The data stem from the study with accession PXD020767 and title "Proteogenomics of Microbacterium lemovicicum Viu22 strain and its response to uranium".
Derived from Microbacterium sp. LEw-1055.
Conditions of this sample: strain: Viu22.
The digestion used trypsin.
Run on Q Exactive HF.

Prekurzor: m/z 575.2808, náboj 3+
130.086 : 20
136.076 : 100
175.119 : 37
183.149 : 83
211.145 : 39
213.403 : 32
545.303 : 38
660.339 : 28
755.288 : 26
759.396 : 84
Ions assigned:
175.119,y_1 +R
545.303,y_4 +LQE
660.339,y_5 +D
759.396,y_6 +V
755.288,b_8
183.149,int PL-28
211.145,int PL
Call: HSTDADGAPLVDLQER (probable, 90%)
Modified residues: none | Elemental formula: C71H114N22O28 | Calculated monoisotopic mass: 1722.8173 Da | Mass error: +1.9 ppm | Share of listed intensity explained: 69% | Bonds covered: 5 of 15 | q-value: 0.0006 | Measured neutral mass: 1722.821 Da | Stretches of unproven order: H1-A8, P9-L10, L13-E15